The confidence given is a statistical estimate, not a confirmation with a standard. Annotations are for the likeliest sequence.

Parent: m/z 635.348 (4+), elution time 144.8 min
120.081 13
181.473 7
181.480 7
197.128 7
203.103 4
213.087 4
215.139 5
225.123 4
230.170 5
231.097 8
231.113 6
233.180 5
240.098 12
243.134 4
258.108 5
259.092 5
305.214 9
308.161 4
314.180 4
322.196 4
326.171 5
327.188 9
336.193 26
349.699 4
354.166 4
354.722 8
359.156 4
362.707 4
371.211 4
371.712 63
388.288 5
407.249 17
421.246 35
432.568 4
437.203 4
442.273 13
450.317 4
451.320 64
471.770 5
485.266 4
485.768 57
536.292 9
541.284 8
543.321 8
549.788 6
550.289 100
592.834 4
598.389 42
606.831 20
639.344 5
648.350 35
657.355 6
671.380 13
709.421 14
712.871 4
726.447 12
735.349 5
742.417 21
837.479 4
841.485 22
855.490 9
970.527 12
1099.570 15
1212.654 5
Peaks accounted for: {"y1 +K[+304.2071]": 451.320, "y2 +F": 598.389, "y3 +Q": 726.447, "y4 +E": 855.490, "b1 +[+304.2071]-H": 442.273, "b2 +T": 543.321, "b3 +Q": 671.380, "b3^2": 336.193, "b4 +A": 742.417, "b4^2": 371.712, "b5 +V": 841.485, "b5^2": 421.246, "b6 +E": 970.527, "b6^2": 485.768, "b7 +E": 1099.570, "b7^2": 550.289, "b8 +L": 1212.654, "b8^2": 606.831, "b9^2 +T": 657.355, "y3-NH3": 709.421, "y4-H2O": 837.479, "b3-H2O^2": 327.188, "b4-H2O^2": 362.707, "b7-H2O^2": 541.284, "b9-H2O^2": 648.350, "b10-H2O^2": 712.871, "int LT-H2O": 197.128, "int TE-CO": 203.103, "int TE-H2O": 213.087, "int LT": 215.139, "int EL-H2O": 225.123, "int TE": 231.097, "int EQ-H2O": 240.098, "int EL": 243.134, "int EQ": 258.108, "int EE": 259.092, "int TEQ": 359.156, "imm. F": 120.081, "cleaved tag": 305.214}
Match: [+304.2071]-HTQAVEELTEQLEQFK[+304.2071]
Certainty: 99%
Explained intensity: 83%
Cleavages seen: 13 of 15
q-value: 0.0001
Source protein: Myosin-11 (Myh11, O08638)
Protein positions: 1201-1216
Organism: Mus musculus

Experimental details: Species listed for the study: Homo sapiens and Mus musculus. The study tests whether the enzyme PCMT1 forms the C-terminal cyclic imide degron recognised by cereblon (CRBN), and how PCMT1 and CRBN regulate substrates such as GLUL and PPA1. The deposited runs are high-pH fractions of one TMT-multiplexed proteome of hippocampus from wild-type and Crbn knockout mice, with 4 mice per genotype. The digestion used trypsin. Recorded with HCD fragmentation (instrument: Orbitrap Eclipse).